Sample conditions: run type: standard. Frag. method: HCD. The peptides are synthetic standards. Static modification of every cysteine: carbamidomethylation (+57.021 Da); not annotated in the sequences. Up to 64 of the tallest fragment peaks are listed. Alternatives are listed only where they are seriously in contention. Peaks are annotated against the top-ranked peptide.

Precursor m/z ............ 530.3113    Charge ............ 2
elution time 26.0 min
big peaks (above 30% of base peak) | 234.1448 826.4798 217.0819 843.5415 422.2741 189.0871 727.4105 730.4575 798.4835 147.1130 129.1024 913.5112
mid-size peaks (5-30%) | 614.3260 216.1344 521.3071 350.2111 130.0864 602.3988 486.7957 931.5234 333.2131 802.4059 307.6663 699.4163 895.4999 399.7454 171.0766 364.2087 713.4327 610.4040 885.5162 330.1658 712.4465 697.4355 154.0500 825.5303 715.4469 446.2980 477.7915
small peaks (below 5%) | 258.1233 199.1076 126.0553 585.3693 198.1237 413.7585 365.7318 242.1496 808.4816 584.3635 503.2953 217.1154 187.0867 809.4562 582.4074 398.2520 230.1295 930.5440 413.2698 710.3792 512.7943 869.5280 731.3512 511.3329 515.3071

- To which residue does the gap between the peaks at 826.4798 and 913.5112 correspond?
  The residue mass of serine (S) is 87.0320, which matches the gap of 87.0314.

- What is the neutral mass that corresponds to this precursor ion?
  Mass (neutral) 1058.608 Da, computed as (m/z − 1.00728) × 2.

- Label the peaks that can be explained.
  129.1024 = y1-H2O | 130.0864 = y1-NH3 | 147.1130 = y1 | 189.0871 = a2 | 216.1344 = y2-H2O | 217.0819 = b2 | 217.1154 = y2-NH3 | 234.1448 = y2 | 242.1496 = LQ internal | 307.6663 = b5++ | 330.1658 = b3 | 333.2131 = y3 | 364.2087 = b6++ | 365.7318 = y6++ | 398.2520 = LQR internal | 413.2698 = y7-H2O++ | 413.7585 = y7-NH3++ | 422.2741 = y7++ | 446.2980 = y4 | 477.7915 = y8-H2O++ | 486.7957 = y8++ | 511.3329 = LQRL internal | 521.3071 = precursor-H2O++ | 585.3693 = y5-NH3 | 602.3988 = y5 | 614.3260 = b5 | 699.4163 = a6 | 710.3792 = b6-NH3 | 712.4465 = y6-H2O | 713.4327 = y6-NH3 | 727.4105 = b6 | 730.4575 = y6 | 798.4835 = a7 | 809.4562 = b7-NH3 | 825.5303 = y7-H2O | 826.4798 = b7 | 843.5415 = y7 | 885.5162 = a8 | 895.4999 = b8-H2O | 913.5112 = b8

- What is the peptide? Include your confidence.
  SELQRLVSK (0.99)

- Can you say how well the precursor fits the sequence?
  theoretical_mz=530.3115; error=-0.3 ppm.

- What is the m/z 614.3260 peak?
  m/z 614.3260 is b5: the first 5 residues (SELQR), charge 1+.

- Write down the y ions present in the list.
  y1, y2, y3, y4, y5, y6, y7 and y8.

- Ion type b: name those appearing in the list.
  b2, b3, b5, b6, b7 and b8.